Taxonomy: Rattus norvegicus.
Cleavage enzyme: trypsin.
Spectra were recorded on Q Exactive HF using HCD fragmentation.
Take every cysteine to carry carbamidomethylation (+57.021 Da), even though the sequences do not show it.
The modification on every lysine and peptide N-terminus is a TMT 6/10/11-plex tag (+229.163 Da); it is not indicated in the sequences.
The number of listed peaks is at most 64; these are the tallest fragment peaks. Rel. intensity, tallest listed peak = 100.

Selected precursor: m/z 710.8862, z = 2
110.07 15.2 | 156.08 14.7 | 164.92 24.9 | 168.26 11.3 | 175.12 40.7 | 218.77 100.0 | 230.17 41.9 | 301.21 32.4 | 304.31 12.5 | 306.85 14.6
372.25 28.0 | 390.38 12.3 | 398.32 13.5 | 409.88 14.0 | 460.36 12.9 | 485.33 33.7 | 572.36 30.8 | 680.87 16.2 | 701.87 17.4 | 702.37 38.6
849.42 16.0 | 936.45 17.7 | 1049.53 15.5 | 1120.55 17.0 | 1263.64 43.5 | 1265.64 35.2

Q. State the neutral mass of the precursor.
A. M = (m/z − 1.00728) × 2 = 1419.758 Da.

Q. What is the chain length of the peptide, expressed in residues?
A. The peptide has 11 residues.

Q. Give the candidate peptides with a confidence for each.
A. AALSHGSHQQR, very strong

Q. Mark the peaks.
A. y1 +R 175.12 | y7 849.42 | y8 +S 936.45 | y9 +L 1049.53 | y10 +A 1120.55 | b1 +A 301.21 | b2 +A 372.25 | b3 +L 485.33 | b4 +S 572.36 | precursor-H2O++ 701.87 | precursor-NH3++ 702.37 | imm H 110.07 | tag ion 230.17